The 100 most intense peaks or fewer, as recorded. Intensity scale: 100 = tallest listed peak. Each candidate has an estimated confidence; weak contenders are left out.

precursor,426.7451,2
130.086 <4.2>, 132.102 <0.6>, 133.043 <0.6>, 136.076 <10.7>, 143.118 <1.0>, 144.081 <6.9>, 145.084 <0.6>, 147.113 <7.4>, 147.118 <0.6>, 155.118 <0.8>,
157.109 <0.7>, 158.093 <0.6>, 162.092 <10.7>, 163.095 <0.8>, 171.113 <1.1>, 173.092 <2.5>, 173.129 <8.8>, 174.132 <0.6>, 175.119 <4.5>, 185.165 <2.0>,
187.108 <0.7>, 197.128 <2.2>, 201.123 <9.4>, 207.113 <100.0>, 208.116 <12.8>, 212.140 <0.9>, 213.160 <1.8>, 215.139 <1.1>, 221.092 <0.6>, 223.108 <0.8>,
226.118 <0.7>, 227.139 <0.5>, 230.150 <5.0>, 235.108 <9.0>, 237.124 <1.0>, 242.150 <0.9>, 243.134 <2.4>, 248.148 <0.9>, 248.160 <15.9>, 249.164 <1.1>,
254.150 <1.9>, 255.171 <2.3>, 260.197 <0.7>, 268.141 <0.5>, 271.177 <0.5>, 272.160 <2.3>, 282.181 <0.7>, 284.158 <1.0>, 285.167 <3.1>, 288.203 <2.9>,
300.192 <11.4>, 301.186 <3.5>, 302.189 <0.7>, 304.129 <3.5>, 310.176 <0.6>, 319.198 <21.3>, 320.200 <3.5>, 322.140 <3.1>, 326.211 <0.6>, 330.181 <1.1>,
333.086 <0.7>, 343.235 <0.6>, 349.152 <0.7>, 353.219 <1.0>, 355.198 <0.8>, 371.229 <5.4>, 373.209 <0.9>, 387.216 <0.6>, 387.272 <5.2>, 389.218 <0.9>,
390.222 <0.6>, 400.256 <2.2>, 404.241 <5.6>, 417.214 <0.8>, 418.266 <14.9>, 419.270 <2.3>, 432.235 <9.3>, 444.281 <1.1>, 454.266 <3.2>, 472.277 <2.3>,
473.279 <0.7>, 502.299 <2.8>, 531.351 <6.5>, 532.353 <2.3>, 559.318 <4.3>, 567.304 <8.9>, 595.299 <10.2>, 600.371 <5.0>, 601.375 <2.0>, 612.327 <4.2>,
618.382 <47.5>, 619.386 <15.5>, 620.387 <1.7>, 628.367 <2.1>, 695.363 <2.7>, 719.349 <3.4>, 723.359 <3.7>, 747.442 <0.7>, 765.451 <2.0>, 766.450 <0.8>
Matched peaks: y1 +K (147.113) | y2 +T (248.160) | y3 +A (319.198) | y4 +V (418.266) | y5 +L (531.351) | y6 +S (618.382) | y7 +F (765.451) | b2 +SF (235.108) | b3 +S (322.140) | y1-NH3 (130.086) | y2-H2O (230.150) | y3-H2O (301.186) | y4-H2O (400.256) | y4-NH3^2 (201.123) | y6-H2O (600.371) | y7-H2O (747.442) | b3-H2O (304.129) | b4-H2O (417.214) | a2 (207.113) | VA-CO internal (143.118) | VA internal (171.113) | AT internal (173.092) | LV-CO internal (185.165) | LV internal (213.160) | VAT-H2O internal (254.150) | VAT internal (272.160) | SLV-H2O internal (282.181) | SLV internal (300.192) | SLVA internal (371.229) | a2+i (208.116) | y2+i (249.164) | y3-H2O+i (302.189) | y3+i (320.200) | y4+i (419.270) | y5+i (532.353) | y6-H2O+i (601.375) | y6+i (619.386) | y6+2i (620.387) | y7+i (766.450)
Rank 1: SFSLVATK 99%
Elemental formula: C39H65N9O12
Precursor error: +0.4 ppm
Intensity explained: 69%
Bond coverage: 7 of 7
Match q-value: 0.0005
From protein: Tropomodulin-4 (Tmod4, Q9JLH8)
Protein positions: 228-235
Precursor neutral mass: 851.476 Da

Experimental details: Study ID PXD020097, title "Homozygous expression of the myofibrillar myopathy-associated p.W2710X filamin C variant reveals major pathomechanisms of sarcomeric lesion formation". The sample was obtained from Mus musculus. Sample conditions: material: soleus muscle fiber sarcoplasm, laser-microdissected; extract: tryptic digest. The protein sample was treated with trypsin for digestion. The mass spectrometer used for acquisition was Q Exactive.